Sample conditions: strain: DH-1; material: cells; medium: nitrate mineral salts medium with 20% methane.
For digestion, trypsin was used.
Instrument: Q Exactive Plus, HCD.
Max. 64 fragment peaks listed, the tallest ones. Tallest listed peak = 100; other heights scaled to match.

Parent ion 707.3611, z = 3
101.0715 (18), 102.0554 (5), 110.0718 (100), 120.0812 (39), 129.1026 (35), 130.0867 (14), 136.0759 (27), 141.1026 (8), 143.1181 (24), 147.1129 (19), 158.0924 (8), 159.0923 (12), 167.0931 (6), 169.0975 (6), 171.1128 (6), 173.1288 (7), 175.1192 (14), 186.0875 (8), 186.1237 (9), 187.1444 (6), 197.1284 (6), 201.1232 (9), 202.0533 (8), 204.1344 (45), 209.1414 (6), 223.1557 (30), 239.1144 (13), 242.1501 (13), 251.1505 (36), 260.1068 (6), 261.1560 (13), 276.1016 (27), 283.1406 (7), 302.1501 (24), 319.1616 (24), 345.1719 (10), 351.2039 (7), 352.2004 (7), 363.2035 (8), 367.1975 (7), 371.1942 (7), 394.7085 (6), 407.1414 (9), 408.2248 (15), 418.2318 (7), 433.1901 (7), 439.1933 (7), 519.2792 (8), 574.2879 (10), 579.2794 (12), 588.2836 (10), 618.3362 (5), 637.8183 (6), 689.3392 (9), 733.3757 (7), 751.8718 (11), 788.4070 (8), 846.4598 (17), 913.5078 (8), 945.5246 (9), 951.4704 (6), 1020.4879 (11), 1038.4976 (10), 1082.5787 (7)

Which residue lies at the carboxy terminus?
K, lysine.

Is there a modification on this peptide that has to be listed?
No modification to report.

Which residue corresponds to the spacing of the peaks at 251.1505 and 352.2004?
The distance between the peaks is 101.0499, which fits the residue mass of threonine (T), 101.0477.

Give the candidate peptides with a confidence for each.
{"HLTHEAVYSHVLDVTVDGK": "99%"}

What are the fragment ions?
102.0554 imm E
110.0718 imm H
129.1026 y1-H2O
130.0867 y1-NH3
136.0759 imm Y
143.1181 internal AV-CO
147.1129 y1
171.1128 internal AV
173.1288 internal VT-CO
186.1237 y2-H2O
201.1232 internal VT
204.1344 y2
223.1557 a2
239.1144 internal TH
251.1505 b2
319.1616 y3
345.1719 b6^2
352.2004 b3
394.7085 b7^2
418.2318 y4
439.1933 internal THEA
519.2792 y5
579.2794 b10-H2O^2
588.2836 b10^2
618.3362 y6
637.8183 b11^2
689.3392 b6
733.3757 y7
751.8718 b13^2
788.4070 b7
846.4598 y8
945.5246 y9
951.4704 b8
1020.4879 b9-H2O
1038.4976 b9
1082.5787 y10

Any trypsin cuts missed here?
Count: 0.

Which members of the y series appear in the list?
y1, y2, y3, y4, y5, y6, y7, y8, y9 and y10.

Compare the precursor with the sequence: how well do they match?
Expected m/z 707.3639; deviation -3.9 ppm.

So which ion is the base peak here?
That peak, m/z 110.0718, is imm H: the immonium ion of histidine.